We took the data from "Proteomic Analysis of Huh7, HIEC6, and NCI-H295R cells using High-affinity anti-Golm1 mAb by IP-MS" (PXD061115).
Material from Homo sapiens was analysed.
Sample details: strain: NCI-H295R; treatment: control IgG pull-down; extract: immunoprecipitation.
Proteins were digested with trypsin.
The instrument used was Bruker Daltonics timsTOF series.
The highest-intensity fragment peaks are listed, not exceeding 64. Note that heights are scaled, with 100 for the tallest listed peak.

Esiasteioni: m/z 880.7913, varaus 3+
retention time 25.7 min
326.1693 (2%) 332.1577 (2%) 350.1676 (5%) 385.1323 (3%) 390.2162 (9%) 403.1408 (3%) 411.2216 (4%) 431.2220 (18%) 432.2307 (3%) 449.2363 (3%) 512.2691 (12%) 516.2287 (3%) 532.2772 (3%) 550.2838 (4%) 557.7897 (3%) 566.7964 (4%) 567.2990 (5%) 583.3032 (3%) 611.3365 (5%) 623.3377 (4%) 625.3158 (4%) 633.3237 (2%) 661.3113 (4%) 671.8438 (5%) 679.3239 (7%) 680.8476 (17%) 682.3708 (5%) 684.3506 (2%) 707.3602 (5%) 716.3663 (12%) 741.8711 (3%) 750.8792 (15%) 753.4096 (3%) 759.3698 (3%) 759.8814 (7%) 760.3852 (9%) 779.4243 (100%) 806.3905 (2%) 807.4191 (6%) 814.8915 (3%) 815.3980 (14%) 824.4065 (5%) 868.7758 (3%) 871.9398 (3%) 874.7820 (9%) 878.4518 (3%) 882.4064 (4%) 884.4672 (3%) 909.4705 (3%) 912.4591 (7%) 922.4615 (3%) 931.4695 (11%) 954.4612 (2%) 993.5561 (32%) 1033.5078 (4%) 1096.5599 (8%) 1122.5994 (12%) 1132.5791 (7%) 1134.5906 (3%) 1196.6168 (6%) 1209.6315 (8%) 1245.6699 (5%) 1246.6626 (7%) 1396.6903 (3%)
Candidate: TFTVTEKPEVIDASELTPAVTTYK (0.99)
Chemical formula: C119H190N26O41; Calculated monoisotopic mass: 2639.3582 Da; Mass error: -2.3 ppm; Intensity explained: 88%; Protein match: Immunoglobulin G-binding protein G (spg, P06654); Protein's organism: Streptococcus sp.; Measured neutral mass: 2639.352 Da; Residues whose order the peaks leave open: T1-F2, P8-E9, L16-T17, T22-K24
Matched peaks: internal PEV 326.1693, b3-H2O 332.1577, b3 350.1676, y7²⁺ 390.2162, internal DASE 403.1408, y3 411.2216, b4-H2O 431.2220, y8-NH3²⁺ 432.2307, b4 449.2363, y4 512.2691, b5-H2O 532.2772, b5 550.2838, b10-H2O²⁺ 557.7897, b10²⁺ 566.7964, b10²⁺ M+1 567.2990, y5 611.3365, b11²⁺ 623.3377, internal PEVIDA 625.3158, internal PAVTTY 633.3237, b6-H2O 661.3113, b12-H2O²⁺ 671.8438, b6 679.3239, b12²⁺ 680.8476, y6 682.3708, b13-H2O²⁺ 707.3602, b13²⁺ 716.3663, b14-H2O²⁺ 750.8792, b14²⁺ 759.8814, b14²⁺ M+1 760.3852, y7 779.4243, b7 807.4191, b15-H2O²⁺ 815.3980, b15²⁺ 824.4065, b16-H2O²⁺ 871.9398, precursor-H2O³⁺ 874.7820, b17-H2O²⁺ 922.4615, b17²⁺ 931.4695, y9 993.5561, b9 1033.5078, y20²⁺ 1096.5599, y10 1122.5994, b10 1132.5791, y22²⁺ 1196.6168, y11 1209.6315, b11 1245.6699, b11 M+1 1246.6626